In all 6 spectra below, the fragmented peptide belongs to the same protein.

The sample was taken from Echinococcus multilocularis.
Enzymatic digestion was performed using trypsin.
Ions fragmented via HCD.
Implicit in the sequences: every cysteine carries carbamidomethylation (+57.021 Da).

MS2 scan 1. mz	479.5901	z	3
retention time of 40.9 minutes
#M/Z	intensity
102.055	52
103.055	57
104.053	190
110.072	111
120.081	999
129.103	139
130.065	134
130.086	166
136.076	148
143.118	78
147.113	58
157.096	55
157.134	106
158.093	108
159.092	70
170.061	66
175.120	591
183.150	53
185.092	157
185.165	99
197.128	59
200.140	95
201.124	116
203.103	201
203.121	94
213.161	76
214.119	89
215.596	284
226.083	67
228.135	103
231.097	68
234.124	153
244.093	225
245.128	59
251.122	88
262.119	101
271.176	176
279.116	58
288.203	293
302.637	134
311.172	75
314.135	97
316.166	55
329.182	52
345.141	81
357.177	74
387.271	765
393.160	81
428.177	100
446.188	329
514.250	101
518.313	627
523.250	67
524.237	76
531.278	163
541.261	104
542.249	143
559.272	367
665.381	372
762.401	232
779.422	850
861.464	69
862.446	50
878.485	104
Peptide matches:
  TTENIVNFMVLR [99%]
Fragment assignments: 102.055 = imm(E), 104.053 = imm(M), 120.081 = imm(F), 158.093 = y1-NH3, 175.120 = y1, 185.092 = b2-H2O, 185.165 = int. IV-CO, 200.140 = int. NI-CO, 203.103 = b2, 213.161 = int. IV, 214.119 = int. VN, 226.083 = int. EN-H2O, 228.135 = int. NI, 231.097 = int. TE, 234.124 = int. NF-CO, 244.093 = int. EN, 251.122 = int. FM-CO, 262.119 = int. NF, 271.176 = y2-NH3, 279.116 = int. FM, 288.203 = y2, 314.135 = b3-H2O, 345.141 = int. TEN, 357.177 = int. ENI, 387.271 = y3, 393.160 = int. NFM, 428.177 = b4-H2O, 446.188 = b4, 518.313 = y4, 531.278 = a5, 541.261 = b5-H2O, 542.249 = b5-NH3, 559.272 = b5, 665.381 = y5, 762.401 = y6-NH3, 779.422 = y6, 861.464 = y7-NH3, 878.485 = y7

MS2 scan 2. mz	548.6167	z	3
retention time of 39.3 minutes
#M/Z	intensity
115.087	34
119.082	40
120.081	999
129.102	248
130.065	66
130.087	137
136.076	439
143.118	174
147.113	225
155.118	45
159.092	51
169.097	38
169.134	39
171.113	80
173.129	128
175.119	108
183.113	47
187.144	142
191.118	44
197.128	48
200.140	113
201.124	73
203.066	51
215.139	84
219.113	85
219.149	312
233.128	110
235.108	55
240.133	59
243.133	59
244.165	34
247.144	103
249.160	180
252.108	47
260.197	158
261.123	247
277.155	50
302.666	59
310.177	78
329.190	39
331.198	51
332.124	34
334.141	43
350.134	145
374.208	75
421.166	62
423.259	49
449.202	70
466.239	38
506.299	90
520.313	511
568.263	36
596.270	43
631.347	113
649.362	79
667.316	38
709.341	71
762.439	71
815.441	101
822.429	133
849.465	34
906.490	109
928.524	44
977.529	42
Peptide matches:
  FVSDFAAGSLEPYIK [99%]
Fragment assignments: 120.081 = imm(F), 129.102 = y1-H2O, 130.087 = y1-NH3, 136.076 = imm(Y), 147.113 = y1, 173.129 = int. SL-CO, 183.113 = int. SL-H2O, 191.118 = int. FA-CO, 201.124 = int. SL, 203.066 = int. SD, 215.139 = int. LE-CO, 219.113 = int. FA, 219.149 = a2, 233.128 = int. PY-CO, 243.133 = int. LE, 247.144 = b2, 249.160 = int. YI-CO, 260.197 = y2, 261.123 = int. PY, 277.155 = int. YI, 332.124 = int. SDF-H2O, 334.141 = int. DFA, 350.134 = int. SDF, 374.208 = int. PYI, 423.259 = y3, 449.202 = b4, 520.313 = y4, 596.270 = b5, 631.347 = y5-H2O, 762.439 = y6, 849.465 = y7, 906.490 = y8, 977.529 = y9

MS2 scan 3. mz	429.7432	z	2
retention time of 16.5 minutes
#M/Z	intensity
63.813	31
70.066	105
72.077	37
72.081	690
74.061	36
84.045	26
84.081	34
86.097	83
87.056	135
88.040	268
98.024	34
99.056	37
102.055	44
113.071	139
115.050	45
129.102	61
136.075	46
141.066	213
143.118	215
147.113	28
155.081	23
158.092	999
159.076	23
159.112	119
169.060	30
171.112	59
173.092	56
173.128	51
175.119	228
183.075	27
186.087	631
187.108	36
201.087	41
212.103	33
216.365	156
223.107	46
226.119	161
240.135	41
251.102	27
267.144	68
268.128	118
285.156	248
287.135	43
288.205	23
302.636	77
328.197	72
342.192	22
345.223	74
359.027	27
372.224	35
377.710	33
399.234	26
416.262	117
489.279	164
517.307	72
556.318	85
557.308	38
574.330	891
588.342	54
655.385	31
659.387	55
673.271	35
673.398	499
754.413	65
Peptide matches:
  NAVGTAGIR [99%]
Fragment assignments: 72.081 = imm(V), 74.061 = imm(T), 86.097 = imm(L/I), 87.056 = a1, 141.066 = int. GT-H2O, 143.118 = int. AV-CO, 155.081 = int. TA-H2O, 158.092 = a2, 159.076 = int. GT, 169.060 = b2-NH3, 171.112 = int. AV, 173.092 = int. TA, 175.119 = y1, 186.087 = b2, 267.144 = b3-H2O, 268.128 = b3-NH3, 285.156 = b3, 287.135 = int. GTAG, 288.205 = y2, 328.197 = y3-NH3, 345.223 = y3, 399.234 = y4-NH3, 416.262 = y4, 517.307 = y5, 556.318 = y6-H2O, 557.308 = y6-NH3, 574.330 = y6, 655.385 = y7-H2O, 673.398 = y7

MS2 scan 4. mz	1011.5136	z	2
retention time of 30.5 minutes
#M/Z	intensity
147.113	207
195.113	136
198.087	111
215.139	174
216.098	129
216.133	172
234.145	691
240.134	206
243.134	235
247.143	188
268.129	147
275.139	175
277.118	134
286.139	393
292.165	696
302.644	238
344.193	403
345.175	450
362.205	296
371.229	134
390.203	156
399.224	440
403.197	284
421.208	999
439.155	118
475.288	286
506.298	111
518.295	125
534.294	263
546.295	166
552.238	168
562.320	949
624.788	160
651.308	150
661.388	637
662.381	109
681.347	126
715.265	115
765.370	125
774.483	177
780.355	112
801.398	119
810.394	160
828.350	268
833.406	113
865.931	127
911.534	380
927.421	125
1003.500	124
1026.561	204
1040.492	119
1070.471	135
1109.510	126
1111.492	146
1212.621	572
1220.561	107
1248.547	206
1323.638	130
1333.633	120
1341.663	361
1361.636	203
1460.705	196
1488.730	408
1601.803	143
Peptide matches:
  YKELFEGEDHIVSLQSK [99%]
Fragment assignments: 147.113 = y1, 198.087 = int. QS-H2O, 215.139 = int. EL-CO, 216.098 = int. QS, 216.133 = y2-H2O, 234.145 = y2, 243.134 = int. EL, 275.139 = b2-NH3, 277.118 = int. FE, 292.165 = b2, 344.193 = y3-H2O, 345.175 = y3-NH3, 362.205 = y3, 371.229 = int. KEL, 390.203 = int. ELF, 403.197 = b3-H2O, 421.208 = b3, 439.155 = int. GEDH, 475.288 = y4, 506.298 = a4, 518.295 = int. KELF, 534.294 = b4, 562.320 = y5, 624.788 = b10^2+, 661.388 = y6, 765.370 = b13-H2O^2+, 774.483 = y7, 810.394 = b6, 865.931 = y15^2+, 911.534 = y8, 1026.561 = y9, 1111.492 = b9, 1212.621 = y11, 1220.561 = a10, 1248.547 = b10, 1323.638 = y12-H2O, 1333.633 = a11, 1341.663 = y12, 1361.636 = b11, 1460.705 = b12, 1488.730 = y13, 1601.803 = y14

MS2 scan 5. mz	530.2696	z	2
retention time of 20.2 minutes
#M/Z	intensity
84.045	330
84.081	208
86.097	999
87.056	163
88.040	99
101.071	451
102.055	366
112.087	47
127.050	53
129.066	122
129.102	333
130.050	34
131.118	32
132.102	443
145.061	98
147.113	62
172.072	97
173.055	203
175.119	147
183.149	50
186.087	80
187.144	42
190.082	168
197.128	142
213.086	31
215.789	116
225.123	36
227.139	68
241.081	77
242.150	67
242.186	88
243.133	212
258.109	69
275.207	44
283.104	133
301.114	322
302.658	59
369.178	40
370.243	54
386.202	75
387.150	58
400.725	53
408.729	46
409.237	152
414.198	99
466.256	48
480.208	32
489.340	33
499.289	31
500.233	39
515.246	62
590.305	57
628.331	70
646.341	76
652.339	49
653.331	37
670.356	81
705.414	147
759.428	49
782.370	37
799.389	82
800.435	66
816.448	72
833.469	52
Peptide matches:
  DGQLKQEEL [99%]
Fragment assignments: 84.045 = imm(E-H2O), 84.081 = imm(K-NH3), 86.097 = imm(L/I), 88.040 = a1, 101.071 = imm(Q), 102.055 = imm(E), 132.102 = y1, 145.061 = a2, 173.055 = b2, 186.087 = int. GQ, 242.150 = int. QL, 242.186 = int. LK, 243.133 = y2-H2O, 258.109 = int. QE, 283.104 = b3-H2O, 301.114 = b3, 370.243 = int. QLK, 386.202 = a4, 387.150 = int. QEE, 414.198 = b4, 499.289 = int. LKQE, 500.233 = y4-H2O, 515.246 = int. KQEE, 628.331 = y5-H2O, 646.341 = y5, 652.339 = b6-H2O, 653.331 = b6-NH3, 670.356 = b6, 759.428 = y6, 782.370 = b7-NH3, 799.389 = b7

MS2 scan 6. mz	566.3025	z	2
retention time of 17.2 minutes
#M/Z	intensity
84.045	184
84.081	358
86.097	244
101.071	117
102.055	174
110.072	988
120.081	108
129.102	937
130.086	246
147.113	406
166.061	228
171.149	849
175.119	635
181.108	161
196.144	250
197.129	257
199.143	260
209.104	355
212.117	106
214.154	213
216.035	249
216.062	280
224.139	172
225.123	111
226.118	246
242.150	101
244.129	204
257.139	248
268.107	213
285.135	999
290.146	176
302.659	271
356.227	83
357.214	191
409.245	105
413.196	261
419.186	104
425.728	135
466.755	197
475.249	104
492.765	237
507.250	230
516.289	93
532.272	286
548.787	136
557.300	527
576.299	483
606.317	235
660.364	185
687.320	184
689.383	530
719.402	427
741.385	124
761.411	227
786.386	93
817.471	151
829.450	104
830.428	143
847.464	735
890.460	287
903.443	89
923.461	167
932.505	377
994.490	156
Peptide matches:
  QLETKLEDR [98%]
Fragment assignments: 84.045 = imm(E-H2O), 84.081 = imm(K-NH3), 86.097 = imm(L/I), 101.071 = a1, 102.055 = imm(E), 175.119 = y1, 214.154 = a2, 224.139 = b2-H2O, 225.123 = b2-NH3, 242.150 = b2, 290.146 = y2, 357.214 = b6^2+, 419.186 = y3, 532.272 = y4, 557.300 = prec-H2O^2+, 660.364 = y5, 761.411 = y6, 890.460 = y7
Looks chimeric with: FHQLVSSASR [z=2] - 285.135 = b2, 413.196 = b3, 507.250 = y5, 606.317 = y6, 719.402 = y7, 847.464 = y8

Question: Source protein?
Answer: Protein disulfide-isomerase (EmuJ_001022300, A0A068YGS7).

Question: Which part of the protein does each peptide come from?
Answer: TTENIVNFMVLR (347-358), YKELFEGEDHIVSLQSK (372-388), QLETKLEDR (432-440), NAVGTAGIR (460-468), FVSDFAAGSLEPYIK (566-580), DGQLKQEEL (708-716).

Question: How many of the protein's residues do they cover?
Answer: covered=71; length=716 residues; coverage=10%